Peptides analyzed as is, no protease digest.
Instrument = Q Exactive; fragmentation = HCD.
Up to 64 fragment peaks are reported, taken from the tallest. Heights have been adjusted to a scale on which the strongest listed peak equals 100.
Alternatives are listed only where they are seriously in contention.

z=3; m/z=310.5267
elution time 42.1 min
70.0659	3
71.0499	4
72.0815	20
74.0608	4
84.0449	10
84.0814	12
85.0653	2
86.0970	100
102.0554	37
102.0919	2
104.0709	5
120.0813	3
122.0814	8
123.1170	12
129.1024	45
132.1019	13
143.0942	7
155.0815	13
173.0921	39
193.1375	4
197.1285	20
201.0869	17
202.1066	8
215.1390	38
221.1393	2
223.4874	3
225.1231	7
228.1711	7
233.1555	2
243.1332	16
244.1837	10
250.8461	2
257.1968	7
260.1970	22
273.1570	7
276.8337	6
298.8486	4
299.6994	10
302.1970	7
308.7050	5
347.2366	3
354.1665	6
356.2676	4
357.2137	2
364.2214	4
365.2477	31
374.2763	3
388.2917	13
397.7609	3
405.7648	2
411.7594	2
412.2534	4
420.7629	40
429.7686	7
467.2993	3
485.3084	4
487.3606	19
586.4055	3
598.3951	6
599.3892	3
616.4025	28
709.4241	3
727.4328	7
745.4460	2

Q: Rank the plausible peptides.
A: AELEVKKL - 0.99

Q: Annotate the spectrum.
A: y1 = 132.1019 | y2 = 260.1970 | y3 = 388.2917 | y4 = 487.3606 | y4(2+) = 244.1837 | y5 = 616.4025 | y5(2+) = 308.7050 | y6(2+) = 365.2477 | y7(2+) = 429.7686 | b2 = 201.0869 | y5-H2O = 598.3951 | y5-H2O(2+) = 299.6994 | y7-H2O(2+) = 420.7629 | a2 = 173.0921 | internal-EL-CO = 215.1390 | internal-EL-H2O = 225.1231 | internal-VK = 228.1711 | internal-EL = 243.1332 | internal-KK = 257.1968 | internal-VKK = 356.2676 | internal-EVK = 357.2137 | internal-EVKK = 485.3084 | immonium V = 72.0815 | immonium E-H2O = 84.0449 | immonium K-NH3 = 84.0814 | immonium L/I = 86.0970 | immonium E = 102.0554

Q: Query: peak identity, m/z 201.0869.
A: Peak at m/z 201.0869, assigned b2: the first 2 residues (AE), charge 1+.

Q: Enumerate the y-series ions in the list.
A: y1, y2, y3, y4, y5, y6 and y7.